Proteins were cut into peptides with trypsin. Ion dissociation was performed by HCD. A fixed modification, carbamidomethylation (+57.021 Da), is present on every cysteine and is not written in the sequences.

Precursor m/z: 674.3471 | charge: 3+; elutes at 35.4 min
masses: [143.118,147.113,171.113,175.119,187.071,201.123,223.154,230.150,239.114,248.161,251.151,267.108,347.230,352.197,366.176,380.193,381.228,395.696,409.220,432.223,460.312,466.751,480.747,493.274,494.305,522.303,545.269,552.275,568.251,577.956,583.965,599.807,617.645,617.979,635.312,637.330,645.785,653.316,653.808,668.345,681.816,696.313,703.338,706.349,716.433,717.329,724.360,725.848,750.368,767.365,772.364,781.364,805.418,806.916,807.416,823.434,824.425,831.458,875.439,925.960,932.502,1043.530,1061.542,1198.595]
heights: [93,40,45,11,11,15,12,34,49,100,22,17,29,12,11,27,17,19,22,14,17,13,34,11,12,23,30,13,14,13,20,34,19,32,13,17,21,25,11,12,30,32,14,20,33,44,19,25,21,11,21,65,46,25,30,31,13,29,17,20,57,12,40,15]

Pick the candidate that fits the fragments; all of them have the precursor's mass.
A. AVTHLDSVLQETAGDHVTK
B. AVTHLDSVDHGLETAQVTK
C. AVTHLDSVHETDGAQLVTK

Candidate C, AVTHLDSVHETDGAQLVTK. Matches (b and y ions) = 15 for A, 15 for B and 26 for C.

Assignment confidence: 0.99
Assignments: {"248.161": "y2", "143.118": "a2", "781.364": "b15++", "932.502": "y9", "239.114": "internal TH", "805.418": "b8-H2O", "171.113": "b2", "717.329": "b14++", "147.113": "y1", "1061.542": "y10", "480.747": "b9++", "599.807": "y11++", "230.150": "y2-H2O", "716.433": "y7", "617.979": "y17+++ 13C", "823.434": "b8", "681.816": "b13++", "807.416": "y15++ 13C", "545.269": "b10++", "831.458": "y8", "347.230": "y3", "806.916": "y15++", "522.303": "b5", "409.220": "b4", "251.151": "internal HL", "750.368": "y14++", "772.364": "b15-H2O++", "706.349": "b7-H2O", "583.965": "y16+++", "925.960": "y17++", "617.645": "y17+++", "724.360": "b7", "460.312": "y4", "875.439": "y16++", "267.108": "internal HE", "637.330": "b6", "201.123": "internal VT", "1198.595": "y11", "466.751": "y9++", "223.154": "internal HL-CO", "494.305": "a5", "352.197": "internal THL", "1043.530": "y10-H2O", "668.345": "p-H2O+++", "366.176": "internal HLD"}